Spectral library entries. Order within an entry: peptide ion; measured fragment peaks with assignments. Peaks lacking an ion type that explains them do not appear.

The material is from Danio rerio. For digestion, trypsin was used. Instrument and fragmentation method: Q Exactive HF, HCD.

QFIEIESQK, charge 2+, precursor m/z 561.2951
846.457 <0.59> (y7)
733.372 <0.88> (y6)
715.363 <0.24> (y6-H2O)
604.331 <0.61> (y5)
552.294 <1.00> (precursor-H2O++)
500.250 <0.24> (b4-H2O)
491.243 <0.35> (y4)
362.203 <0.44> (y3)
275.172 <0.23> (y2)
258.124 <0.40> (b2-H2O)
248.140 <0.42> (a2)
147.113 <0.72> (y1)
130.087 <0.23> (y1-NH3)
129.103 <0.94> (y1-H2O)
120.081 <0.90> (imm. F)
Confidence: 99%